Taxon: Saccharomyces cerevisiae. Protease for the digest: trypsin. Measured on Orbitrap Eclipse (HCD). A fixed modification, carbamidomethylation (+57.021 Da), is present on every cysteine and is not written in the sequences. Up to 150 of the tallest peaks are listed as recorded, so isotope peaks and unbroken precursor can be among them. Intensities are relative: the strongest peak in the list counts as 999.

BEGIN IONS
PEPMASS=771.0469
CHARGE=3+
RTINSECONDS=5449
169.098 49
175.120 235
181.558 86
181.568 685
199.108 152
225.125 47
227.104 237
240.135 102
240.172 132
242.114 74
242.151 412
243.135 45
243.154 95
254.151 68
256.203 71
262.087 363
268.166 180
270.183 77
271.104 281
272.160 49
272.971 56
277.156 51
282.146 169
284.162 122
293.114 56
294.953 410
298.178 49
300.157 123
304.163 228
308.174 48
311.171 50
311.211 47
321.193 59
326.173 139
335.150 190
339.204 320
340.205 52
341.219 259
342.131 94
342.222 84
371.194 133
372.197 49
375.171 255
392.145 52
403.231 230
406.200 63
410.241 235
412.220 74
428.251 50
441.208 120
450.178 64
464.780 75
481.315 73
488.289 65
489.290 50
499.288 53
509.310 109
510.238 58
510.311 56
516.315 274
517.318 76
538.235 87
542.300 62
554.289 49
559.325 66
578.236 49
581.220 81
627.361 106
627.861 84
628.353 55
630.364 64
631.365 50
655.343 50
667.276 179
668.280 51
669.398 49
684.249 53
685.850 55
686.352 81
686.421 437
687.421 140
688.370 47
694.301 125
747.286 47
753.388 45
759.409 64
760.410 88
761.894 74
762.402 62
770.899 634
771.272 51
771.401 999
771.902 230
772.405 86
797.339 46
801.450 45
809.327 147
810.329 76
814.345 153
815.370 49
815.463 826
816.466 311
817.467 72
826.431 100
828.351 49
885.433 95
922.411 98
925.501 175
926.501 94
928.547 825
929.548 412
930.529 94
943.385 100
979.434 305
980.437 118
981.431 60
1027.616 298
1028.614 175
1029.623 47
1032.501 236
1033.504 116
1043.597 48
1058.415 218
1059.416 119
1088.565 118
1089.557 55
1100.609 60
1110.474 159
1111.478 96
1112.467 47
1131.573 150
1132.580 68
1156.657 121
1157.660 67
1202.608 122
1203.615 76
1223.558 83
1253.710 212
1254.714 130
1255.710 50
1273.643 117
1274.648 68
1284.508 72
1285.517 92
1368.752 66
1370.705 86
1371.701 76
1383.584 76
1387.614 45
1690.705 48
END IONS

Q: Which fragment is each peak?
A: [(175.120, "y1 +R"), (304.163, "y2 +E"), (403.231, "y3 +V"), (516.315, "y4 +I"), (686.421, "y5 +K[+42.0106]"), (815.463, "y6 +E"), (928.547, "y7 +L"), (464.780, "y7++"), (1027.616, "y8 +V"), (1156.657, "y9 +E"), (1253.710, "y10 +P"), (627.361, "y10++"), (1368.752, "y11 +D"), (262.087, "b2 +TC"), (375.171, "b3 +I"), (538.235, "b4 +Y"), (667.276, "b5 +E"), (814.345, "b6 +F"), (943.385, "b7 +E"), (1058.415, "b8 +D"), (1284.508, "b10 +PE"), (1383.584, "b11 +V"), (499.288, "y4-NH3"), (669.398, "y5-NH3"), (510.238, "a4"), (326.173, "PEV internal"), (342.131, "EDP internal"), (392.145, "FED internal"), (406.200, "IYE internal"), (517.318, "y4 M+1"), (627.861, "y10++ M+1"), (668.280, "b5 M+1"), (687.421, "y5 M+1"), (816.466, "y6 M+1"), (817.467, "y6 M+2"), (929.548, "y7 M+1"), (1028.614, "y8 M+1"), (1029.623, "y8 M+2"), (1059.416, "b8 M+1"), (1157.660, "y9 M+1"), (1254.714, "y10 M+1"), (1255.710, "y10 M+2"), (1285.517, "b10 M+1")]

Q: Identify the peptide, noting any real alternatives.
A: TCIYEFEDPEVLEK[+42.0106]IVER - confident

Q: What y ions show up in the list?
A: y1, y2, y3, y4, y5, y6, y7, y8, y9, y10 and y11.

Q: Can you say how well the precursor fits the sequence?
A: Calculation gives m/z 771.0436, hence an error of +4.3 ppm.

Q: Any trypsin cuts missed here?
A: No missed cleavages.

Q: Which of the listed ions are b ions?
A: b2, b3, b4, b5, b6, b7, b8, b10 and b11.